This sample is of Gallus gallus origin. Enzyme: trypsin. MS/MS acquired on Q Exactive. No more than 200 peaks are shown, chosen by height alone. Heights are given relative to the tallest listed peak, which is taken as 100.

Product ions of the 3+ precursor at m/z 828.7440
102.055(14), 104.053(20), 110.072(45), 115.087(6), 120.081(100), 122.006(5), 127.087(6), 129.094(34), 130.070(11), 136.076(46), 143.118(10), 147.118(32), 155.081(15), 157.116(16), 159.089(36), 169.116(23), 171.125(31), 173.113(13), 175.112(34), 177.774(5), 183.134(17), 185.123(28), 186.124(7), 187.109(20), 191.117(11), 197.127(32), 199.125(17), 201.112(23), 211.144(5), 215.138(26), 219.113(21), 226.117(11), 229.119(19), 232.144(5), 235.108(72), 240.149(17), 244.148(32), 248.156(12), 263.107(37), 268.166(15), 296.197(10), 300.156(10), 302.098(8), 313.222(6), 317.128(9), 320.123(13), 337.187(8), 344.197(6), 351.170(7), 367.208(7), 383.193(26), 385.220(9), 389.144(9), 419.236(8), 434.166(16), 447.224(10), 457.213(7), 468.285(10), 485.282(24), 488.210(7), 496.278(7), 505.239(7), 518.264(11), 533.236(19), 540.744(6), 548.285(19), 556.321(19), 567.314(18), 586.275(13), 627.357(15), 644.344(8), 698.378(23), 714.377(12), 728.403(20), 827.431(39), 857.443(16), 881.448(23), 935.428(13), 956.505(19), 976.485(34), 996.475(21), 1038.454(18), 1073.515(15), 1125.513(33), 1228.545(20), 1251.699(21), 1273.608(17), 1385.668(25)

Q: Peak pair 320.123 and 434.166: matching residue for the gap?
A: Peak-to-peak difference 114.043; matches asparagine (N), residue mass 114.043.

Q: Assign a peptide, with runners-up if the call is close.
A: DFGNVPGIDLAFIEN[+0.9840]GYIYHTK (very strong)

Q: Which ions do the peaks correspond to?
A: y2 at 248.156, y3 at 385.220, y4 at 548.285, y7 at 881.448, y8 at 996.475, y9 at 1125.513, y11 at 1385.668, y17²⁺ at 976.485, b2 at 263.107, b3 at 320.123, b4 at 434.166, b5 at 533.236, y3-H2O at 367.208, y5-NH3 at 644.344, a2 at 235.108, a5 at 505.239, internal PGI at 268.166, internal DLA at 300.156, internal EN[+0.9840]G at 302.098, internal PGID at 383.193, internal DLAF at 447.224, internal PGIDL at 496.278, internal PGIDLA at 567.314, imm E at 102.055, imm H at 110.072, imm F at 120.081, imm Y at 136.076

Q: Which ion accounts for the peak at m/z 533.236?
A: The m/z 533.236 peak is b5, meaning the first 5 residues (DFGNV), charge 1+.

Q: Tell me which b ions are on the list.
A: b2, b3, b4 and b5.

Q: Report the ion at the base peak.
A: Ion imm F is the peak at m/z 120.081: the immonium ion of phenylalanine.

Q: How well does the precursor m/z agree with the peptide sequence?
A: Theory gives m/z 828.7409; the error is then +3.7 ppm.